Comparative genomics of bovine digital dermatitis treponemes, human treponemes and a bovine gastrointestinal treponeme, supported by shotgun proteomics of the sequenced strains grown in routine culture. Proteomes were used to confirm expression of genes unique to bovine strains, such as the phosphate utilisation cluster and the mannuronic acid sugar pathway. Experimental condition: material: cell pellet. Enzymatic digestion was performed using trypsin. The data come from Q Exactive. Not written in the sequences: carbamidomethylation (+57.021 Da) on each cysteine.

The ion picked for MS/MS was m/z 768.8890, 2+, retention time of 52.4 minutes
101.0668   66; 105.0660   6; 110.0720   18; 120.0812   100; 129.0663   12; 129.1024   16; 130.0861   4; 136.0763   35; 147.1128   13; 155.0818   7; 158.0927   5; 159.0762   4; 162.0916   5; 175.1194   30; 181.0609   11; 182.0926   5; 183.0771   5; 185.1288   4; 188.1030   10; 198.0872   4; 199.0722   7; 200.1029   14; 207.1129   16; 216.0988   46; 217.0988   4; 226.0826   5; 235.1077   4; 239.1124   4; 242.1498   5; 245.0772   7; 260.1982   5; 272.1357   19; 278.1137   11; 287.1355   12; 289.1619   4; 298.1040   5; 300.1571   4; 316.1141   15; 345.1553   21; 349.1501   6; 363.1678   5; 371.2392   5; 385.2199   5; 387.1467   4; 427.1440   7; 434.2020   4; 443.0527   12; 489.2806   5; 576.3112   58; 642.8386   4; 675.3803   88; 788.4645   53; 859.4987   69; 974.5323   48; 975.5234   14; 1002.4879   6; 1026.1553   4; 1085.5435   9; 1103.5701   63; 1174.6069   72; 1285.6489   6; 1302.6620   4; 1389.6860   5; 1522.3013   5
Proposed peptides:
1. FSQAEDAIVSSLNR (99%)
Chemical formula: C65H105N19O24; Bond coverage: 12 of 13; Measured neutral mass: 1535.763 Da; Residues whose order the peaks leave open: S11-L12
Annotated peaks:
- 120.0812: immonium F
- 158.0927: y1-NH3
- 175.1194: y1
- 185.1288: internal-AI
- 188.1030: internal-SQ-CO
- 198.0872: internal-SQ-H2O
- 200.1029: internal-QA
- 207.1129: a2
- 216.0988: internal-SQ
- 217.0988: b2-H2O
- 235.1077: b2
- 245.0772: internal-ED
- 272.1357: y2-NH3
- 287.1355: internal-SQA
- 289.1619: y2
- 298.1040: internal-AED-H2O
- 300.1571: internal-DAI
- 316.1141: internal-AED
- 345.1553: b3-H2O
- 363.1678: b3
- 385.2199: y3-NH3
- 434.2020: b4
- 489.2806: y4
- 576.3112: y5
- 642.8386: y12-H2O 2+
- 675.3803: y6
- 788.4645: y7
- 859.4987: y8
- 974.5323: y9
- 1103.5701: y10
- 1174.6069: y11
- 1285.6489: y12-NH3
- 1302.6620: y12
- 1389.6860: y13